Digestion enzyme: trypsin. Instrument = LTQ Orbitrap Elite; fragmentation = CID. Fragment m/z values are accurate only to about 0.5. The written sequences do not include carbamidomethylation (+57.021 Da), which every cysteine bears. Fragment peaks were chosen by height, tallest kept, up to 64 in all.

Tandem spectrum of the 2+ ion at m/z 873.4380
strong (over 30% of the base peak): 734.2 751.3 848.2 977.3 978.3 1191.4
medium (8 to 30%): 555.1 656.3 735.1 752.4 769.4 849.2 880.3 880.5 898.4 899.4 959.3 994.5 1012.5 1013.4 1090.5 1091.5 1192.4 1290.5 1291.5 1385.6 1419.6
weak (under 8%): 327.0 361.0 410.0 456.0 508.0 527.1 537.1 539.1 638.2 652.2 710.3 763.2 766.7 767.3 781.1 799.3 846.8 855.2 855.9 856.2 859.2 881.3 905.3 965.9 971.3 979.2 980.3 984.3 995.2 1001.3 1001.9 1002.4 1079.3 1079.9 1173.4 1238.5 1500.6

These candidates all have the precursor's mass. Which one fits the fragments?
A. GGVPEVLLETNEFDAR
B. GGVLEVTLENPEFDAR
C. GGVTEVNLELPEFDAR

It is B, GGVLEVTLENPEFDAR.

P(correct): 99%
Assigned peaks: 361.0 y3+, 508.0 y4+, 734.2 y6+, 848.2 y7+, 977.3 y8+, 1090.5 y9+, 1191.4 y10+, 1290.5 y11+, 1419.6 y12+, 710.3 y12++, 766.7 y13++, 327.0 b4+, 456.0 b5+, 555.1 b6+, 656.3 b7+, 769.4 b8+, 898.4 b9+, 1012.5 b10+, 1238.5 b12+, 1385.6 b13+, 1500.6 b14+, 959.3 y8-H2O+, 1173.4 y10-H2O+, 638.2 b7-H2O+, 751.3 b8-H2O+, 880.3 b9-H2O+, 994.5 b10-H2O+, 527.1 a6+, 735.1 y6+ isotope, 752.4 b8-H2O+ isotope, 849.2 y7+ isotope, 899.4 b9+ isotope, 978.3 y8+ isotope, 1013.4 b10+ isotope, 1192.4 y10+ isotope, 1291.5 y11+ isotope